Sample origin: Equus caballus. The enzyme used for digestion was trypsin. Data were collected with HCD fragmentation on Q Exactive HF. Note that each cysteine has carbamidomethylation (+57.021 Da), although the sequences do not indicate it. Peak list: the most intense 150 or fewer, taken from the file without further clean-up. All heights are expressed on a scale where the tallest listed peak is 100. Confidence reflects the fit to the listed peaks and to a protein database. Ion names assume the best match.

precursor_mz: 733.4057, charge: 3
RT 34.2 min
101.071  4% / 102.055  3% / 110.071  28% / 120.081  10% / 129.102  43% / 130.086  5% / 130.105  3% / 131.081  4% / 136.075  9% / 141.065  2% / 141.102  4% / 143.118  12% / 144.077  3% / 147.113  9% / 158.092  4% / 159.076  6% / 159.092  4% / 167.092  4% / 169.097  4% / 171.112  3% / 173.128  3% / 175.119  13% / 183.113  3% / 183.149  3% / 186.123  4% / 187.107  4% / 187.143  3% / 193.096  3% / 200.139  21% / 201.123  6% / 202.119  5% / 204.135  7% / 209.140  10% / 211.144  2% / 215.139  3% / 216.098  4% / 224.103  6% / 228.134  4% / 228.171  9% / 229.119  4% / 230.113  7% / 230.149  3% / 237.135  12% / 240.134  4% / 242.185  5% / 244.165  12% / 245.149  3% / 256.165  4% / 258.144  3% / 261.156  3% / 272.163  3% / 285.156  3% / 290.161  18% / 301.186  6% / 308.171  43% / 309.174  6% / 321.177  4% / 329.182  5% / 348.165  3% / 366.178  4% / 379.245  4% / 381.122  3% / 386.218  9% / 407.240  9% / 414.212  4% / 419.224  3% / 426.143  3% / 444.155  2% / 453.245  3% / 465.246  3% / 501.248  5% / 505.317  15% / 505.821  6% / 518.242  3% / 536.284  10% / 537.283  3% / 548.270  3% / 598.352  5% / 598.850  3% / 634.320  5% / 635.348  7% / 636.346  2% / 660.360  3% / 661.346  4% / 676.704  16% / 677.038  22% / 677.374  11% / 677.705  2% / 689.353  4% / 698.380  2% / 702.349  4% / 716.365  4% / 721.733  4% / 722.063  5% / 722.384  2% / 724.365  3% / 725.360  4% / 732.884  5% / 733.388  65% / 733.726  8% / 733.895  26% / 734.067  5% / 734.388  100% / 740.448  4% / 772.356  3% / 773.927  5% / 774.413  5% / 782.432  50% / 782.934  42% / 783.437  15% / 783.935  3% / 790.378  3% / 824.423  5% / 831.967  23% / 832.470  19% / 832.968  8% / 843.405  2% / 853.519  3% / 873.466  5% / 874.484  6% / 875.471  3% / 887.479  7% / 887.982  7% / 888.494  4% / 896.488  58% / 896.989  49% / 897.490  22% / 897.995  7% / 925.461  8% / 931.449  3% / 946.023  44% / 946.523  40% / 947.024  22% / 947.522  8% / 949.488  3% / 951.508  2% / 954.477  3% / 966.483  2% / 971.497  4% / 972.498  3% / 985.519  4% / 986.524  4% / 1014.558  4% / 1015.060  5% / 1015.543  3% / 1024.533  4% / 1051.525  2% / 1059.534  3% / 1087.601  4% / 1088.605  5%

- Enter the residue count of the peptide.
  It has 21 residues.

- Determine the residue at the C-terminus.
  Arginine, symbol R.

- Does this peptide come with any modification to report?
  Nope.

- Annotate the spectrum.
  175.119	y1
740.448	y7
853.519	y8
505.317	y9^2
598.352	y11^2
698.380	y13^2
782.432	y15^2
831.967	y16^2
896.488	y17^2
946.023	y18^2
1014.558	y19^2
676.704	y19^3
171.112	b2
308.171	b3
407.240	b4
536.284	b5
635.348	b6
874.484	b9
158.092	y1-NH3
773.927	y15-NH3^2
887.479	y17-H2O^2
290.161	b3-H2O
985.519	b10-H2O
143.118	a2
379.245	a4
141.102	internal PA-CO
169.097	internal PA
183.149	internal PL-CO
200.139	internal QV-CO
201.123	internal VE-CO
209.140	internal HV-CO
211.144	internal PL
228.134	internal QV
229.119	internal VE
237.135	internal HV
240.134	internal PAA
348.165	internal HVE-H2O
366.178	internal HVE
465.246	internal HVEV
101.071	immonium Q
102.055	immonium E
110.071	immonium H
309.174	b3 M+1
505.821	y9^2 M+1
537.283	b5 M+1
598.850	y11^2 M+1
636.346	b6 M+1
677.038	y19^3 M+1
677.374	y19^3 M+2
677.705	y19^3 M+3
782.934	y15^2 M+1
783.437	y15^2 M+2
783.935	y15^2 M+3
832.470	y16^2 M+1
832.968	y16^2 M+2
887.982	y17-H2O^2 M+1
896.989	y17^2 M+1
897.490	y17^2 M+2
897.995	y17^2 M+3
946.523	y18^2 M+1
947.024	y18^2 M+2
947.522	y18^2 M+3
986.524	b10-H2O M+1
1015.060	y19^2 M+1

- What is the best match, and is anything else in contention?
  GIHVEVPAAEADRLGPLQVAR
Reliability: very high
Other contenders: none